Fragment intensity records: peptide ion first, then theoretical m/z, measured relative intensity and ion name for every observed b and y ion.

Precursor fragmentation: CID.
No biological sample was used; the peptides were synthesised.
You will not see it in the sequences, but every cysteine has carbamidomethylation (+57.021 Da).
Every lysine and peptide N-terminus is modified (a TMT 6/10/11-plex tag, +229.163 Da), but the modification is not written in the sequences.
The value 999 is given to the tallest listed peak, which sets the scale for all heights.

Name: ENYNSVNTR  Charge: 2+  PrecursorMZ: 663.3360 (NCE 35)
* 276.167[110] y2
* 359.213[480] b1
* 390.210[100] y3
* 427.212[10] y7(2+)
* 473.256[430] b2
* 489.278[140] y4
* 576.310[350] y5
* 636.319[330] b3
* 690.353[330] y6
* 750.362[579] b4
* 837.394[789] b5
* 853.416[430] y7
* 936.462[919] b6
* 967.459[999] y8
* 1050.505[579] b7
* 1151.553[390] b8

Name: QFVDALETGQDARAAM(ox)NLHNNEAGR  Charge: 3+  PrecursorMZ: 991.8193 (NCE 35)
* 604.366[125] b3
* 719.393[749] b4
* 770.874[999] y14(2+)
* 830.928[125] b13(2+)
* 903.514[125] b6
* 1032.556[250] b7
* 1128.033[500] y21(2+)
* 1185.546[250] y22(2+)
* 1308.615[375] y24(2+)
* 1336.140[250] b22(2+)
* 1400.170[125] b24(2+)
* 1433.711[874] b11

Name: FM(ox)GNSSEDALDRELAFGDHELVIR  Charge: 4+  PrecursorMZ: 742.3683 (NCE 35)
* 383.732[357] y6(2+)
* 387.271[71] y3
* 469.756[143] y8(2+)
* 500.355[428] y4
* 518.951[642] y13(3+)
* 543.291[214] y9(2+)
* 578.809[143] y10(2+)
* 618.667[999] y16(3+)
* 629.398[500] y5
* 635.351[143] y11(2+)
* 657.009[357] y17(3+)
* 695.338[71] b4
* 699.872[71] y12(2+)
* 729.034[71] y19(3+)
* 766.457[143] y6
* 780.025[214] b19(3+)
* 823.039[357] b20(3+)
* 835.436[71] y14(2+)
* 849.386[214] b13(2+)
* 860.734[285] b21(3+)
* 864.078[71] y23(3+)
* 881.484[71] y7
* 891.979[143] y15(2+)
* 893.757[214] b22(3+)
* 905.928[143] b14(2+)
* 927.497[143] y16(2+)
* 931.451[143] b23(3+)
* 938.505[214] y8
* 941.446[500] b15(2+)
* 985.010[214] y17(2+)
* 1014.980[143] b16(2+)
* 1049.532[143] y18(2+)
* 1093.048[143] y19(2+)
* 1101.005[428] b18(2+)
* 1113.472[143] b8
* 1412.620[71] b11